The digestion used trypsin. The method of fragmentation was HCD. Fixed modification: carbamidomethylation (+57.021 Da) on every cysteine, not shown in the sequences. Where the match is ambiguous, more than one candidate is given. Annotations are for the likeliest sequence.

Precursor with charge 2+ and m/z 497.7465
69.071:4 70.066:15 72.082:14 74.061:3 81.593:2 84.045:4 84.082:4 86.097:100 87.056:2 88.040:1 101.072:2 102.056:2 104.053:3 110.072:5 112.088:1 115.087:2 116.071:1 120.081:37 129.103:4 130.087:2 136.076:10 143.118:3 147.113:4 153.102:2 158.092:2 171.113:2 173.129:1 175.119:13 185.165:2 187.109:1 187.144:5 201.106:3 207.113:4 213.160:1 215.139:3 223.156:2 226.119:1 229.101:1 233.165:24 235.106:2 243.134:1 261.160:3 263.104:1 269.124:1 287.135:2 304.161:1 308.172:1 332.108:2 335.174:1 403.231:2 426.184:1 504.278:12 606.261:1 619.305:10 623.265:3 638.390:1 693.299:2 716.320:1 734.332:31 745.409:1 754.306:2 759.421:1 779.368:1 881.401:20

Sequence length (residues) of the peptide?
Residues: 8.

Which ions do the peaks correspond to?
[(72.08, "imm(V)"), (74.06, "imm(T)"), (84.05, "imm(E-18)"), (86.10, "imm(L/I)"), (88.04, "imm(D)"), (102.06, "imm(E)"), (112.09, "imm(R-17)"), (120.08, "imm(F)"), (158.09, "y1-17"), (175.12, "y1"), (233.17, "a2"), (235.11, "int. FD-28"), (261.16, "b2"), (263.10, "int. FD"), (287.14, "y2-17"), (304.16, "y2"), (332.11, "int. DDT"), (403.23, "y3"), (504.28, "y4"), (619.31, "y5"), (716.32, "y6-18"), (734.33, "y6"), (881.40, "y7")]

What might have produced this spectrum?
  IFDDTVER	0.99

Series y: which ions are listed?
y1, y2, y3, y4, y5, y6 and y7.

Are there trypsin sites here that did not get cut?
Count: 0.

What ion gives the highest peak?
m/z 86.097 is imm(L/I): the immonium ion of leucine or isoleucine.

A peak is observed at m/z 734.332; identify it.
m/z 734.332 is identified as y6, representing the last 6 residues (DDTVER), charge 1+.